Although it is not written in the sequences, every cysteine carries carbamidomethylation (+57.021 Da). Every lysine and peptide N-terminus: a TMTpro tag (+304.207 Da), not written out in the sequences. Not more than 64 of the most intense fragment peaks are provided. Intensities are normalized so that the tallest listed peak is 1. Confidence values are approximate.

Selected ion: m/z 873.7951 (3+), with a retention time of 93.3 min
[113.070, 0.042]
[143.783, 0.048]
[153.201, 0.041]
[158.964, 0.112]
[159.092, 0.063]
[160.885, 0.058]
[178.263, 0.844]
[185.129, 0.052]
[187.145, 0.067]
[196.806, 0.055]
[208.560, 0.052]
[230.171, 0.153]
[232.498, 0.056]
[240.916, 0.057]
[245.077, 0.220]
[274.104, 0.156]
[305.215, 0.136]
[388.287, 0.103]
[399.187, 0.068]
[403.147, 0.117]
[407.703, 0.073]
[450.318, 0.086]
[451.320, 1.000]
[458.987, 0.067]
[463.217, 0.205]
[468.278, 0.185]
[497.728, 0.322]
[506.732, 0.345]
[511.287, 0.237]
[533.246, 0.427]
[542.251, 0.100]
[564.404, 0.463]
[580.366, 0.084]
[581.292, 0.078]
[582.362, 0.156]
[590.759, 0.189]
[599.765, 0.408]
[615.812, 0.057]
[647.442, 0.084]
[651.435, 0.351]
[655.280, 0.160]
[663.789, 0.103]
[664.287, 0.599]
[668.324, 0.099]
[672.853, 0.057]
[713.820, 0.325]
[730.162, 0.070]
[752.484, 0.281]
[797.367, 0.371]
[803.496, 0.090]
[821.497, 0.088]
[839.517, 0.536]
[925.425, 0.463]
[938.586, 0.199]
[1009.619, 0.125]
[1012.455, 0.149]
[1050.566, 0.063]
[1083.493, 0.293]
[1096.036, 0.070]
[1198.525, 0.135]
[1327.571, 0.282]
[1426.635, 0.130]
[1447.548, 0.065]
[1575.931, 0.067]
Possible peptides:
- M[Oxidation]ESEQSADEVLAAVSTSLK | 99%
Elemental formula: C98[13C]14H189N23[15N]4O41S
Intensity explained: 46%
Protein match: Ectonucleoside triphosphate diphosphohydrolase 1 (Entpd1, P55772)
Protein's organism: Mus musculus
Fragment annotation:
185.129	int. LA
245.077	int. DE
274.104	int. SAD
305.215	tag ion
403.147	int. SADE
451.320	y1
564.404	y2
581.292	b2
651.435	y3
668.324	b3
752.484	y4
797.367	b4
839.517	y5
925.425	b5
938.586	y6
1009.619	y7
1012.455	b6
1083.493	b7
1198.525	b8
1327.571	b9
1426.635	b10

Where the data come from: The sample was obtained from Mus musculus. Sample conditions: material: heart. enzyme=trypsin. Fragmentation: HCD; instrument: Orbitrap Fusion Lumos.